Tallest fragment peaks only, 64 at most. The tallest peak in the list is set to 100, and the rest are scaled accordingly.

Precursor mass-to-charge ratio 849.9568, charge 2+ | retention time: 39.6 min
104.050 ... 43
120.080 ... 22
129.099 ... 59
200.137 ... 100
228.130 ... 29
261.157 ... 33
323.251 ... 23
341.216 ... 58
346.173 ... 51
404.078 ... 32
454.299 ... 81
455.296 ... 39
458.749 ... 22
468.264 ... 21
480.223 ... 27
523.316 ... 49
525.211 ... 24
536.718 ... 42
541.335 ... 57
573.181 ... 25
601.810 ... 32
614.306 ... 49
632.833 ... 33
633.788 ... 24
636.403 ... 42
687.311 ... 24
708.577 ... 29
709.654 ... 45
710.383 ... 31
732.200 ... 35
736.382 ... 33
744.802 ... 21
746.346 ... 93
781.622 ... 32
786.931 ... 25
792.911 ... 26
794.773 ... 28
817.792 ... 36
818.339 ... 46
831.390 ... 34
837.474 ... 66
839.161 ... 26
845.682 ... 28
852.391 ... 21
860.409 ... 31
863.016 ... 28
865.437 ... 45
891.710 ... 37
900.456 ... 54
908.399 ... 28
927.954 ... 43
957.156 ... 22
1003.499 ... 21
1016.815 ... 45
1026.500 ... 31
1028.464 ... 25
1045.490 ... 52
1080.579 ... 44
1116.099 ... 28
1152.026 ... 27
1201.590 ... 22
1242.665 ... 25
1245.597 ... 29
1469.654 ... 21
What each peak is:
200.137  a2
746.346  y6
454.299  b4
341.216  b3
541.335  b5
1045.490  y9
614.306  y11-H2O++
523.316  b5-H2O
104.050  immonium M
636.403  b6-H2O
736.382  y13++
261.157  y2
1245.597  y11
228.130  b2
1028.464  y9-NH3
Proposed peptide: NILLSIGELPQEMNK
Confidence in the match: secure
Modifications: none; Elemental formula: C74H127N19O24S; Calculated monoisotopic mass: 1697.9022 Da; Mass error: -1.9 ppm; Intensity explained: 33%; From protein: Microsomal triglyceride transfer protein large subunit (MTTP, P55157); Position in protein: 559-573; Protein's organism: Homo sapiens

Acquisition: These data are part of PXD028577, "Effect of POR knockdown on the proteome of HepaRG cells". The analysed material came from Homo sapiens. The sample: strain: HepaRG; material: differentiated HepaRG cells; genotype: vector control. Cleavage enzyme: trypsin. Mass spectrometer: 6550 iFunnel Q-TOF LC/MS.